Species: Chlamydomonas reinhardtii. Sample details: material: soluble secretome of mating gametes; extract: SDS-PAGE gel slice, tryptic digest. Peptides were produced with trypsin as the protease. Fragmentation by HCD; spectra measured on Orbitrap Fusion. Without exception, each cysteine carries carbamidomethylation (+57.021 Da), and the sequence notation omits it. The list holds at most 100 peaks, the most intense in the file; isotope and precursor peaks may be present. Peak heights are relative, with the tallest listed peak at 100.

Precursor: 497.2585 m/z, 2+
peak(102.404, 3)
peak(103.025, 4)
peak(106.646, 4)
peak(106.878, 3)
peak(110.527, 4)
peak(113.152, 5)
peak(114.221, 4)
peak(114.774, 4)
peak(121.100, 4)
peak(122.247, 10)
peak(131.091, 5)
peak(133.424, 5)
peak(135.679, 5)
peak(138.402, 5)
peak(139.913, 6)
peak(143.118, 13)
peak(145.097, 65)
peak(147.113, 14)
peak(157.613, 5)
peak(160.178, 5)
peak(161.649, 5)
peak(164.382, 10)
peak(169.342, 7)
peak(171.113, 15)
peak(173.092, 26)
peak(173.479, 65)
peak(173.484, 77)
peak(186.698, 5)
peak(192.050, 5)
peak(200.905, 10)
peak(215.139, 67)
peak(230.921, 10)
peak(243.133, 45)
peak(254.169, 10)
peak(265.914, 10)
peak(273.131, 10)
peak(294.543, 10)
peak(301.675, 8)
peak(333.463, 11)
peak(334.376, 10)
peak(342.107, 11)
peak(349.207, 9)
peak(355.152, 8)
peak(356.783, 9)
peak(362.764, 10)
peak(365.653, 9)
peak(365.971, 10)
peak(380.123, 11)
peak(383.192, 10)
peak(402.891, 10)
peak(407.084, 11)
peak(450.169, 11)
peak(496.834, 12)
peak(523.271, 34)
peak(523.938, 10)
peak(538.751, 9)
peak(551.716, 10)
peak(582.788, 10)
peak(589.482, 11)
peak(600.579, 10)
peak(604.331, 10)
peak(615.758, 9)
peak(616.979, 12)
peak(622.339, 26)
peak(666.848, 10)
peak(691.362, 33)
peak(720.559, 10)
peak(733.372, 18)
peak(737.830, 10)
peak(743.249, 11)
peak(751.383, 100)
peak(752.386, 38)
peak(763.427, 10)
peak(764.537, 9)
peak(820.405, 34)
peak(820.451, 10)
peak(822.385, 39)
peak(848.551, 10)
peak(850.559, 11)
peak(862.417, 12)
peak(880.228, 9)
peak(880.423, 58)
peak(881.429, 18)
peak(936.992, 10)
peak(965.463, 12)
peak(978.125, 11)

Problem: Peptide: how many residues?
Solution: Residue count: 9.

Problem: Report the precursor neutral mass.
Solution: With 1.00728 as the proton mass, (m/z − 1.00728) × 2 = 992.502 Da.

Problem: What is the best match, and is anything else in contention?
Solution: IEEVSSTTK (confidence 99%)

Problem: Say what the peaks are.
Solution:
ion	m/z
y1	147.113
a2	215.139
b2	243.133
y3	349.207
y5	523.271
y6-H2O	604.331
y6	622.339
y7-H2O	733.372
y7	751.383
y7 isotope	752.386
y8-H2O	862.417
y8	880.423
y8 isotope	881.429

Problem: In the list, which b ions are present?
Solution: b2.

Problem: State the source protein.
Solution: RuvB-like helicase (CHLRE_09g414050v5, A8J4W8), residues 3 to 11.